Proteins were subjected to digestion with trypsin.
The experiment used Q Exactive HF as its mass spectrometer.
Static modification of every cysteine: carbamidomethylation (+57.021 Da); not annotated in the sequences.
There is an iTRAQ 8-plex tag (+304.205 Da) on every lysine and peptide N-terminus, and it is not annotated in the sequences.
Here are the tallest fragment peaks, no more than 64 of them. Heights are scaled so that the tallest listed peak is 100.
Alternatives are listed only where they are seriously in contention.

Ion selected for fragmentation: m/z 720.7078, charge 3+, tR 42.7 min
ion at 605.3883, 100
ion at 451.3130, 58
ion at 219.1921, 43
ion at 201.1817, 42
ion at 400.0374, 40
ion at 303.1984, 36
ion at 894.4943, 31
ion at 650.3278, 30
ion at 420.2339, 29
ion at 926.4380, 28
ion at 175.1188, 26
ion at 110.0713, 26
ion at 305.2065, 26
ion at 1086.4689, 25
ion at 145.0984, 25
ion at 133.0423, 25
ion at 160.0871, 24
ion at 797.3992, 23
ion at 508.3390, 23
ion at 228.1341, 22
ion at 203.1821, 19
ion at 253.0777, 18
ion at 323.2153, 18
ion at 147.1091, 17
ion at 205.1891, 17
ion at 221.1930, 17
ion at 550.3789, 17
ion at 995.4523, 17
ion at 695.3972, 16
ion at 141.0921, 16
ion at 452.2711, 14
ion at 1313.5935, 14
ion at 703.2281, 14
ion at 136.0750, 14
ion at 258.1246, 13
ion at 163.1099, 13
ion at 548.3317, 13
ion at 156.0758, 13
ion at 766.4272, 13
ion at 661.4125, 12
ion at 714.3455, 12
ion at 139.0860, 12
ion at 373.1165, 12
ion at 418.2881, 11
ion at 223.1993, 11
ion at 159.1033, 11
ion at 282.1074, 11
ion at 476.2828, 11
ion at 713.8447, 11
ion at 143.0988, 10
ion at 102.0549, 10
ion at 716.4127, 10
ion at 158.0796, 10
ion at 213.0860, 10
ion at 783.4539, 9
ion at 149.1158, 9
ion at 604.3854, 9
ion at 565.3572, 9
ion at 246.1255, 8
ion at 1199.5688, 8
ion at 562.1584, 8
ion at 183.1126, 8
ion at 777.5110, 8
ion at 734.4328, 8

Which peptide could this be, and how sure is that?
DTEFECLNLEPGK
Reliability: high

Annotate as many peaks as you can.
102.05	Imm-E
133.04	Imm-C(cam)
303.20	y3++
420.23	b1
451.31	y1
508.34	y2
605.39	y3
650.33	b3
734.43	y4
797.40	b4
926.44	b5
1086.47	b6
1313.59	b8

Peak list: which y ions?
y1, y2, y3 and y4.